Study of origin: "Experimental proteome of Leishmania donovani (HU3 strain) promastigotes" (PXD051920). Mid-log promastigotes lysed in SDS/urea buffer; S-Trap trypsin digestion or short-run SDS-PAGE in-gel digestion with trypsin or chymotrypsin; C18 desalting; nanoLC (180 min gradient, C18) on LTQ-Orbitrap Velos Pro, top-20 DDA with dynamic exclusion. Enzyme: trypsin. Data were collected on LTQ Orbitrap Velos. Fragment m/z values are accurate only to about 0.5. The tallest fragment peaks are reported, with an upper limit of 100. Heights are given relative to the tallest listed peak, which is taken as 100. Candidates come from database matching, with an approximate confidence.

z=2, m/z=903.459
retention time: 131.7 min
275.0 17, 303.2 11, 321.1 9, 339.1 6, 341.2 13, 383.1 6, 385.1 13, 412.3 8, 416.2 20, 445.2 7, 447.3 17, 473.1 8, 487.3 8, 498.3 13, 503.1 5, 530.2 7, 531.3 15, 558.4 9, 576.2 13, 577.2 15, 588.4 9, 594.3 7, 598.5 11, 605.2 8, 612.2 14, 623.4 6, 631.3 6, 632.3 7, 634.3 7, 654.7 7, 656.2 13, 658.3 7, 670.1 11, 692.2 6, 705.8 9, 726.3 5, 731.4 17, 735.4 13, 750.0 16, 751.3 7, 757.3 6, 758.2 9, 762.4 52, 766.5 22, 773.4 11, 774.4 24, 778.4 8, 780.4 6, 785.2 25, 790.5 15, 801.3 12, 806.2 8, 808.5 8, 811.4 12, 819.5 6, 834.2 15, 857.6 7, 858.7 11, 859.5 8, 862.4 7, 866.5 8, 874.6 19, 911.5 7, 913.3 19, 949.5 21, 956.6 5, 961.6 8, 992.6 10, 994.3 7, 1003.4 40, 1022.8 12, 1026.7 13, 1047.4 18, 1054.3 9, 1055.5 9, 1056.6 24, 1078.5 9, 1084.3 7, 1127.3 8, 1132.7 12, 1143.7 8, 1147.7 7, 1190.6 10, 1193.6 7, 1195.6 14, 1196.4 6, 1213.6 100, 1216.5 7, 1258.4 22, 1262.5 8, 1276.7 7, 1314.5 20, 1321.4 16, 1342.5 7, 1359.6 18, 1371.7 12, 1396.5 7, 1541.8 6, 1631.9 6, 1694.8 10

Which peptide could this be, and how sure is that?
YTLNTPLLGAADEGSQR 0.99

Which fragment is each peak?
303.2 is y2, 447.3 is y4, 762.4 is y7, 1003.4 is y10, 1213.6 is y12, 1314.5 is y13, 1541.8 is y15, 1359.6 is b13, 1631.9 is b16, 1195.6 is y12-H2O, 785.2 is b7-H2O, 956.6 is b9-NH3, 1342.5 is b13-NH3, 576.2 is y5 or b5-NH3, 1196.4 is y12-H2O isotope

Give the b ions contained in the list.
b13 and b16.